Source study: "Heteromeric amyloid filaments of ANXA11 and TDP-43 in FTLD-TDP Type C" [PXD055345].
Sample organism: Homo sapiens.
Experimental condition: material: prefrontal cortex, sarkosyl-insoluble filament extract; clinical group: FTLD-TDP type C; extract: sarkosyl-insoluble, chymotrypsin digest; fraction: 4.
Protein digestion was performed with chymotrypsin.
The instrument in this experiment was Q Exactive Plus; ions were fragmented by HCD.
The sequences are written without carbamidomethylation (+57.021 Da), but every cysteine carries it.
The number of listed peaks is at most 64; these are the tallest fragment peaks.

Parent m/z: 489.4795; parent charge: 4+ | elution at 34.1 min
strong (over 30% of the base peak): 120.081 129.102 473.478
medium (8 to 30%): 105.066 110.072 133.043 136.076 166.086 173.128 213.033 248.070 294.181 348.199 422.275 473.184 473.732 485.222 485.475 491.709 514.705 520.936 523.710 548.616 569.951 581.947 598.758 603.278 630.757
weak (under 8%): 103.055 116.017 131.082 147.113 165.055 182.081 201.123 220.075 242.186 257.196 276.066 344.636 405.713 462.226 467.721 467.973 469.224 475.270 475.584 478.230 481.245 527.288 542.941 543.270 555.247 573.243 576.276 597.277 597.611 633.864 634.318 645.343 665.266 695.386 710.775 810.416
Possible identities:
1) SCM[+15.9949]HRQETVDCLKKF: 98%
PTMs: oxidation on M3
Calculated monoisotopic mass: 1953.8859 Da
Backbone bonds with an ion: 12 of 14
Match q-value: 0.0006
From protein: Calcium/calmodulin-dependent protein kinase type II subunit alpha (CAMK2A, Q9UQM7)
Taxon: Homo sapiens
Neutral mass: 1953.889 Da
Cleavage: one end was not made by the enzyme
Interpreted peaks:
H immonium 110.072
F immonium 120.081
C(cam) immonium 133.043
y1 166.086
int. TV-CO 173.128
int. TV 201.123
a2 220.075
int. LK 242.186
b2 248.070
int. KK 257.196
int. DC 276.066
y2 294.181
b5^2 344.636
y5^2 348.199
y6^2 405.713
y3 422.275
y14^4 467.721
y14^4 isotope 467.973
b7^2 473.184
precursor-CH4SO^4 473.478
precursor-CH4SO^4 isotope 473.732
precursor-NH3^4 485.222
precursor-NH3^4 isotope 485.475
b8-H2O^2 514.705
y12^3 520.936
b8^2 523.710
y13^3 569.951
b9^2 573.243
b14^3 597.277
b14^3 isotope 597.611
b10^2 630.757
y10^2 634.318
y5 695.386
b11^2 710.775
y6 810.416